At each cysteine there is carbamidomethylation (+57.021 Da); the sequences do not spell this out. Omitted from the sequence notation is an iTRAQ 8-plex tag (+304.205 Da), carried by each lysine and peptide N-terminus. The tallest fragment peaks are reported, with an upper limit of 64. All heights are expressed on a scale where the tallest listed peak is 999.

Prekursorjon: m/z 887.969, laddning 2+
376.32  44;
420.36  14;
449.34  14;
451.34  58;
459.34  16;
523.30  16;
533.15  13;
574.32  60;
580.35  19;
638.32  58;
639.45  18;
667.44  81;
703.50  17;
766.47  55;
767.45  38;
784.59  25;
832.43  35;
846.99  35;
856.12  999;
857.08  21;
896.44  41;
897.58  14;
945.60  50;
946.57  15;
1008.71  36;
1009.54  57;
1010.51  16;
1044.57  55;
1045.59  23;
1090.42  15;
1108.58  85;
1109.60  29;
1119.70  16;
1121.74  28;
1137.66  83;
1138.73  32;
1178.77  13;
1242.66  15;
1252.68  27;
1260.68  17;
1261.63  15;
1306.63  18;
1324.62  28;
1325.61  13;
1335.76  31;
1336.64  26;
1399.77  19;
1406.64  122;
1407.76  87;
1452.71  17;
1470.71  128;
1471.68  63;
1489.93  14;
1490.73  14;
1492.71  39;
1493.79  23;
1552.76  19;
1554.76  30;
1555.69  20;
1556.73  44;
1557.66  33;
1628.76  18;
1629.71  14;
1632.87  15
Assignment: AM(ox)DEEIVSEK
Confidence: 99%
Formula: C61[13C]14H127N17[15N]2O27S | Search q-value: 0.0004 | Measured neutral mass: 1773.923 Da | Order not shown by the fragments: none
Labelled peaks:
- 376.32: b1
- 451.34: y1
- 580.35: y2
- 638.32: b3
- 639.45: b3 13C
- 667.44: y3
- 766.47: y4
- 896.44: b5
- 897.58: b5 13C
- 1008.71: y6
- 1009.54: b6
- 1010.51: b6 13C
- 1108.58: b7
- 1109.60: b7 13C
- 1137.66: y7
- 1138.73: y7 13C
- 1252.68: y8
- 1306.63: b9-H2O
- 1324.62: b9
- 1325.61: b9 13C

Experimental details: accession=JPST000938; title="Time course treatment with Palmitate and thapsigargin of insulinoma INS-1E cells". In terms of species, the sample is from Rattus rattus. Proteins digested, iTRAQ 8-plex labelled, pooled, fractionated by liquid chromatography (fractions each run separately), analysed by LC-MS/MS on LTQ Orbitrap Velos. Conditions of this sample: material: INS-1E insulinoma cells; strain: INS-1E. Cleaved with trypsin. Run on LTQ Orbitrap Velos, fragmented with CID. The fragment scans are low resolution (about ±0.5 m/z).